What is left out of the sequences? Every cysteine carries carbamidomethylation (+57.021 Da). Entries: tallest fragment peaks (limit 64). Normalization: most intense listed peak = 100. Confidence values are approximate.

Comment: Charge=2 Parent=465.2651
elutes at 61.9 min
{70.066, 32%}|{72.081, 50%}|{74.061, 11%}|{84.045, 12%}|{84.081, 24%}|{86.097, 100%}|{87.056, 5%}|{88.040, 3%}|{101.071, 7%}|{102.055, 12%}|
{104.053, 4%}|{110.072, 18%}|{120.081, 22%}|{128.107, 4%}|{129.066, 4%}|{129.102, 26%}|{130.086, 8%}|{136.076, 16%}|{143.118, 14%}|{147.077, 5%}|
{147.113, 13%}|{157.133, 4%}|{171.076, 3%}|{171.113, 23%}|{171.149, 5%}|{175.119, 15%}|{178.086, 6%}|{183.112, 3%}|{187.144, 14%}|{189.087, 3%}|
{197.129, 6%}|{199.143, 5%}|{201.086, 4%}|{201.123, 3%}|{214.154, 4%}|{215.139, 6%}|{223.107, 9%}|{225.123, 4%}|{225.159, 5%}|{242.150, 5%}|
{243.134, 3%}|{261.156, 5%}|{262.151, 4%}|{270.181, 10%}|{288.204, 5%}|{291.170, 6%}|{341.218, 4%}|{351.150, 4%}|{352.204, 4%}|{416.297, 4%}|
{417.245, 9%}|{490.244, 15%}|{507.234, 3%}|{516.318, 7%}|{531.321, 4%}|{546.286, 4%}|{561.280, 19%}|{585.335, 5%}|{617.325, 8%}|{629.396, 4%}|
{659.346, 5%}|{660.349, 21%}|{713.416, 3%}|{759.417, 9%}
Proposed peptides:
* VAVVAPMSR (prob. 85%)
* AVVVAWER (prob. 15%)
Molecular formula: C40H72N12O11S; Explained intensity: 32%; From protein: CRK SH3-binding GNRP (Rapgef1, Q3UHC1); Stretches of unproven order: V1-A2, P6-M7
Fragment ions, assuming the first: imm. P 70.066, imm. V 72.081, imm. M 104.053, a2 143.118, b2 171.113, y1 175.119, y2 262.151, b3 270.181, internal AVVA 341.218, y4 490.244, y5 561.280, y6 660.349, y7 759.417

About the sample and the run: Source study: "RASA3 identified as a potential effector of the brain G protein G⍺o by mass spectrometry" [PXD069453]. This one is from Mus musculus. Sample conditions: material: whole brain lysate immunoprecipitate; treatment: anti-Gαo IP, GDP; dose: 100 µM nucleotide; extract: gel plug in-gel tryptic digest. The peptides result from digestion with trypsin. The spectra were recorded on Q Exactive Plus.